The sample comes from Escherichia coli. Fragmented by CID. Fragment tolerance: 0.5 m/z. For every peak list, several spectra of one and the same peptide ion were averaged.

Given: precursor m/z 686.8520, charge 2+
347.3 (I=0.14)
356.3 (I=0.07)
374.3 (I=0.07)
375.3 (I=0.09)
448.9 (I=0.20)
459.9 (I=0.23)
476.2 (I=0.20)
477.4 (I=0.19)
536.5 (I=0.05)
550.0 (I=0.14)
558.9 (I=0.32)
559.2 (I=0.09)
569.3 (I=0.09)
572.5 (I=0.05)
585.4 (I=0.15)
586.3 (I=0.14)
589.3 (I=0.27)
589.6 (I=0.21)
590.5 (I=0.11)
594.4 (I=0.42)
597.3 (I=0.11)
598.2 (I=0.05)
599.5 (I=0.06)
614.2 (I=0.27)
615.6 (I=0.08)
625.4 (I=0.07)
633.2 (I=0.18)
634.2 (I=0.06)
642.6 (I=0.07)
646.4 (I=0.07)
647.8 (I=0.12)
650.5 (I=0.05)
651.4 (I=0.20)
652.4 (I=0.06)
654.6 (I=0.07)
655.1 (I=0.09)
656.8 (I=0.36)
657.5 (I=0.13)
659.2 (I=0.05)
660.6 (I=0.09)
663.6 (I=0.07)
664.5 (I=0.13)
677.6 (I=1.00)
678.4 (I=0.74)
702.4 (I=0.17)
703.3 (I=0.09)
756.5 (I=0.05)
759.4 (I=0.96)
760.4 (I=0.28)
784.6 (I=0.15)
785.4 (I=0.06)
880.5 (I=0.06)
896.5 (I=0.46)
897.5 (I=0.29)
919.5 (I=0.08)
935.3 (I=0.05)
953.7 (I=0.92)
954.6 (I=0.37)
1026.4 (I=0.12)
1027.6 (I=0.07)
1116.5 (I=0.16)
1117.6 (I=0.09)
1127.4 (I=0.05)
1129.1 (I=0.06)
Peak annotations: 347.3 = y3; 476.2 = y4; 589.3 = y5; 702.4 = y6; 759.4 = y7; 896.5 = y8; 448.9 = y8^2; 953.7 = y9; 1116.5 = y10; 558.9 = y10^2; 594.4 = y11^2; 651.4 = y12^2; 614.2 = b6; 1026.4 = b10; 1127.4 = b11; 597.3 = b6-17; 880.5 = b9-17; 677.6 = parent-18^2; 598.2 = b6-17 isotope; 703.3 = y6 isotope; 760.4 = y7 isotope; 954.6 = y9 isotope; 1027.6 = b10 isotope; 1117.6 = y10 isotope
Likeliest peptide: ANAYGHGLLETAR
Confidence in the match: 99%
Source protein: Alanine racemase, biosynthetic (alr, P0A6B4)
Residues: 35-47
Residues the ladder does not order: A12-R13